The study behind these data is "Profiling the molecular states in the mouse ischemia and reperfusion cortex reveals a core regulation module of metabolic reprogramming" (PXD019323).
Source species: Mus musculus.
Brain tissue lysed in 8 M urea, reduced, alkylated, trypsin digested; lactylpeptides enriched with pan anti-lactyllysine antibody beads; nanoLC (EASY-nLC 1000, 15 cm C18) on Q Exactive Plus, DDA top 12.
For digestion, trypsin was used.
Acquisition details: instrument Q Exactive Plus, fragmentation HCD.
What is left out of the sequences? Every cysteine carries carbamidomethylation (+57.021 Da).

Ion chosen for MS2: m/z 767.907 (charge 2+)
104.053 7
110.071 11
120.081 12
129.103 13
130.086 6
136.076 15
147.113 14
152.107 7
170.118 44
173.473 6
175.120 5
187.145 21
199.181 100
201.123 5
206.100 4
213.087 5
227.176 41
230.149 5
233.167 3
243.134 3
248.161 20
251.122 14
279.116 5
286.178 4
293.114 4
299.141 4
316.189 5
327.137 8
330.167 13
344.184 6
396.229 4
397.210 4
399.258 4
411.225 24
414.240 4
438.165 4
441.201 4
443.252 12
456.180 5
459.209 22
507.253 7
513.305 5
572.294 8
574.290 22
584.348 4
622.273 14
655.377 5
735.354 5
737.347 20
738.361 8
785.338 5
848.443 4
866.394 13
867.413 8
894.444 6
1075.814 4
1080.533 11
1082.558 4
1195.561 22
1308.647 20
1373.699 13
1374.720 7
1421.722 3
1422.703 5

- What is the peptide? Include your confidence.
  IIIDK(+86.04)EYYYTK
Confidence: strong, 90%

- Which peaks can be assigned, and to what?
  147.11 [y1], 248.16 [y2], 411.23 [y3], 574.29 [y4], 737.35 [y5], 866.39 [y6], 1080.53 [y7], 1195.56 [y8], 1308.65 [y9], 1421.72 [y10], 227.18 [b2], 129.10 [y1-H2O], 130.09 [y1-NH3], 230.15 [y2-H2O], 199.18 [a2], 293.11 [internal EY], 299.14 [internal YY-CO], 316.19 [internal K(+86.04)E-CO], 327.14 [internal YY], 330.17 [internal DK(+86.04)], 344.18 [internal K(+86.04)E], 438.17 [internal EYY-H2O], 441.20 [internal DK(+86.04)E-H2O], 443.25 [internal IDK(+86.04)], 456.18 [internal EYY], 459.21 [internal DK(+86.04)E], 572.29 [internal IDK(+86.04)E], 622.27 [internal DK(+86.04)EY], 136.08 [immonium Y]

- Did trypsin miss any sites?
  There are none.

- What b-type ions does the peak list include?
  b2.

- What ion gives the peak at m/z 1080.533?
  That peak, m/z 1080.533, is y7: the last 7 residues (KEYYYTK), charge 1+.